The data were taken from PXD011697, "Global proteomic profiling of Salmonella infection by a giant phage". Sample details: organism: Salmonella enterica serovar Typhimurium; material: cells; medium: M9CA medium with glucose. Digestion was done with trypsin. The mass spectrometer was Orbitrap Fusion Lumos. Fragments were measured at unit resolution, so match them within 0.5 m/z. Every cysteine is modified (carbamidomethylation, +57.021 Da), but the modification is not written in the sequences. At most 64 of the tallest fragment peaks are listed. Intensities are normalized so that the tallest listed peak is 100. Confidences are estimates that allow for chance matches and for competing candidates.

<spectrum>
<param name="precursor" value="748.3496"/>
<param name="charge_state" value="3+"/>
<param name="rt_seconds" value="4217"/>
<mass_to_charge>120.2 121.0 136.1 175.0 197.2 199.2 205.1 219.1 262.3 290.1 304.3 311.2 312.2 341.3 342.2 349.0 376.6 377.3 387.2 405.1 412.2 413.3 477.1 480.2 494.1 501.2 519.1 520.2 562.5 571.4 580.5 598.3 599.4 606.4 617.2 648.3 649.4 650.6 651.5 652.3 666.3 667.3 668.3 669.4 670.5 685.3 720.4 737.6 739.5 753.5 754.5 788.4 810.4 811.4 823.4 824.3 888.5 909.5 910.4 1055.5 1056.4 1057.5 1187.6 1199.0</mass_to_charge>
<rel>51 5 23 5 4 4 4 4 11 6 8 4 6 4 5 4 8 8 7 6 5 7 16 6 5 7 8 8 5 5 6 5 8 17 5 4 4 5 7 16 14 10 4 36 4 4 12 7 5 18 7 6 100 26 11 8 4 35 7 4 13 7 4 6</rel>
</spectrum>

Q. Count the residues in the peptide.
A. Number of residues: 21.

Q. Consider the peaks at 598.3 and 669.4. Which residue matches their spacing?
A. The distance between the peaks is 71.1, which fits the residue mass of alanine (A), 71.0.

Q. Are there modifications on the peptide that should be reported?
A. Negative.

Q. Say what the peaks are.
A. 120.2 [F immonium], 136.1 [Y immonium], 175.0 [y1], 199.2 [b2], 262.3 [y2], 377.3 [y6(2+)], 413.3 [b4], 477.1 [y4], 598.3 [b6], 606.4 [y5], 652.3 [b7-NH3], 669.4 [b7], 670.5 [b7 iso1], 739.5 [y13(2+)], 753.5 [y6], 754.5 [y6 iso1], 810.4 [y7], 811.4 [y7 iso1], 823.4 [b9 or y15(2+)], 909.5 [y8], 910.4 [y8 iso1], 1055.5 [b11-H2O], 1056.4 [y9], 1057.5 [y9 iso1], 1187.6 [b12]

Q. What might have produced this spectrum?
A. TPDVNAAPGYSNFVGFETNSR (firm)

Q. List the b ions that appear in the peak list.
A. b2, b4, b6, b7 and b12.

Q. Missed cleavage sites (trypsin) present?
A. There are none.

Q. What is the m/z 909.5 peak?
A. At m/z 909.5: y8, corresponding to the last 8 residues (VGFETNSR), charge 1+.